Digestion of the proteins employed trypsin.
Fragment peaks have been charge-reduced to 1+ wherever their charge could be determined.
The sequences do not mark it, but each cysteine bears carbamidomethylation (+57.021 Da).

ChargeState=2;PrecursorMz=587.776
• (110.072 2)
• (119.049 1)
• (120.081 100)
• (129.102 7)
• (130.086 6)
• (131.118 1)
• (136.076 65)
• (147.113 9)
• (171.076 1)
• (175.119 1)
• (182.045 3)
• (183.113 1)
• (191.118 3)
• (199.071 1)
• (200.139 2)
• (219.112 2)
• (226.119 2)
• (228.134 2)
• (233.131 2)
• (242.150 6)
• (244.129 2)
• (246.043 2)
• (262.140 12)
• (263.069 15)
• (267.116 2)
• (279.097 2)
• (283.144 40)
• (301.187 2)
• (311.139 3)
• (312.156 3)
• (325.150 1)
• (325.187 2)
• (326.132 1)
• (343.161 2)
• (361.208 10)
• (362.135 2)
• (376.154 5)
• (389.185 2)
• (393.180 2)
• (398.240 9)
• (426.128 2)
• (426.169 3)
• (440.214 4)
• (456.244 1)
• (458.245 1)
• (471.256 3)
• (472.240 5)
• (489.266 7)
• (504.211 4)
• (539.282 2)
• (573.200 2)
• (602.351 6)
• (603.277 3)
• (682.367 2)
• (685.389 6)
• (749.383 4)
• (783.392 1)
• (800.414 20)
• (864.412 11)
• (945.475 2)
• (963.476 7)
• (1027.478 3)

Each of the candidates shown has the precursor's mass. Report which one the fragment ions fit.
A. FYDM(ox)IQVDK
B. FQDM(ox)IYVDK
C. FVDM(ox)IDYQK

A, namely FYDM(ox)IQVDK.

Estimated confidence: very strong
Annotation: immonium F at 120.081, y1-18 at 129.102, y1-17 at 130.086, immonium Y at 136.076, y1 at 147.113, internal QV-28 at 200.139, internal QV at 228.134, internal IQ at 242.150, y2-18 at 244.129, y2 at 262.140, internal DM(ox) at 263.069, internal YD at 279.097, a2 at 283.144, b2 at 311.139, internal QVD at 343.161, y3 at 361.208, internal DM(ox)I at 376.154, internal M(ox)IQ at 389.185, b3 at 426.169, internal IQVD at 456.244, y4-18 at 471.256, y4-17 at 472.240, y4 at 489.266, internal DM(ox)IQ at 504.211, b4 at 573.200, y5 at 602.351, y6-64 at 685.389, y6 at 749.383, y7-64 at 800.414, y7 at 864.412, y8-64 at 963.476, y8 at 1027.478